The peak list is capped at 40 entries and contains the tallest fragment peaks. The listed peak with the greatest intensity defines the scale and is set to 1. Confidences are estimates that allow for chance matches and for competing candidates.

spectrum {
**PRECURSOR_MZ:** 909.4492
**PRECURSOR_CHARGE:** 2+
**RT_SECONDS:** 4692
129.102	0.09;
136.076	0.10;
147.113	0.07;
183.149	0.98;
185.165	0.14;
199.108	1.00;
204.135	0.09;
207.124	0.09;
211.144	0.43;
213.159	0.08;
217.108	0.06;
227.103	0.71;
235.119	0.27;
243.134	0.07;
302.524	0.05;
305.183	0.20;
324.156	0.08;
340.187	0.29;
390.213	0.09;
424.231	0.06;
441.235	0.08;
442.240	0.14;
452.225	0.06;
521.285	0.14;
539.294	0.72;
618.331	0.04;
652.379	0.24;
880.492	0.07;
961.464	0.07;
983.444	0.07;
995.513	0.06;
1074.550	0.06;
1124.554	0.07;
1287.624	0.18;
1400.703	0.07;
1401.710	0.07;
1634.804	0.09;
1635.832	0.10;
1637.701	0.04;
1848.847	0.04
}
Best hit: VITNDGGSIEN[Deamidated]VDIWGK
Certainty: 0.85
Next best: something unlisted [0.15]
Modifications: deamidation on N11
Precursor mass error: -0.3 ppm
Intensity explained: 10%
Backbone bonds with an ion: 7 of 16
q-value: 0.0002
Residues the ladder does not order: V1-I2, T3-S8, E10-V12, D13-I14
Assignments: y1-H2O+ (129.102) | y1+ (147.113) | a2+ (185.165) | y2+ (204.135) | b2+ (213.159) | y3+ (390.213) | y5+ (618.331) | y8+ (961.464) | y9+ (1074.550)

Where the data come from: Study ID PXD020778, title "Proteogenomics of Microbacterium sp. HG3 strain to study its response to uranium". Source organism: Microbacterium sp. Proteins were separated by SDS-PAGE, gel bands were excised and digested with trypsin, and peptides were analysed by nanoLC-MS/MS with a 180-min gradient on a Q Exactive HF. Recorded for this sample: strain: HG3. The proteins had been digested by trypsin. The mass spectrometer used for acquisition was Q Exactive HF.